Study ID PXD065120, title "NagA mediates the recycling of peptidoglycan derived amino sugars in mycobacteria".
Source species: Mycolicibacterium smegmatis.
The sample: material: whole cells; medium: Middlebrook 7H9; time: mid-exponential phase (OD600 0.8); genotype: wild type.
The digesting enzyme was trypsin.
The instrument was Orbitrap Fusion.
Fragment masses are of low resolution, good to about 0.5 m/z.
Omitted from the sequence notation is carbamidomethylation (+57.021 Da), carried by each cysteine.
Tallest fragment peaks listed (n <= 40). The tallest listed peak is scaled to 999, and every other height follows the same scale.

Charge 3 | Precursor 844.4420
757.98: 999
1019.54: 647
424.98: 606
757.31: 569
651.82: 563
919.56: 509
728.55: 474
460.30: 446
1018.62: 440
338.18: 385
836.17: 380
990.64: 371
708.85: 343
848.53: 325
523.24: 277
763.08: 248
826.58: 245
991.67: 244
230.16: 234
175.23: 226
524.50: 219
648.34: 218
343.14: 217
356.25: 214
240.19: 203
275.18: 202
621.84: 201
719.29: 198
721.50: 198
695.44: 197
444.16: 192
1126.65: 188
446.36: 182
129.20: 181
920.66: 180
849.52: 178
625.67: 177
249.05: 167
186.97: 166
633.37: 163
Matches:
- RLHAALADAVPPQSGTSIVHGDYR: 90%
Mods: none
Precursor error: +0.0 ppm
Matched intensity: 42%
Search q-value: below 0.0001
From protein: Acyl-CoA dehydrogenase FadE36 (fadE36, I7FMQ8)
Order not fixed by the main ion series: R1-A5, L6-D8, P12-G15, T16-D22
Identified fragments:
757.98: 999 [?]
1019.54: 647 [?]
424.98: 606 [b8++]
757.31: 569 [y14++]
651.82: 563 [?]
919.56: 509 [b9]
728.55: 474 [?]
460.30: 446 [b9++ or b4-H2O]
1018.62: 440 [b10]
338.18: 385 [y2]
836.17: 380 [?]
990.64: 371 [a10]
708.85: 343 [y13++]
848.53: 325 [b8]
523.24: 277 [?]
763.08: 248 [?]
826.58: 245 [?]
991.67: 244 [?]
230.16: 234 [?]
175.23: 226 [y1]
524.50: 219 [y9++]
648.34: 218 [?]
343.14: 217 [?]
356.25: 214 [?]
240.19: 203 [?]
275.18: 202 [b5++]
621.84: 201 [?]
719.29: 198 [?]
721.50: 198 [?]
695.44: 197 [?]
444.16: 192 [?]
1126.65: 188 [?]
446.36: 182 [?]
129.20: 181 [a1]
920.66: 180 [b9 13C]
849.52: 178 [b8 13C]
625.67: 177 [?]
249.05: 167 [?]
186.97: 166 [?]
633.37: 163 [?]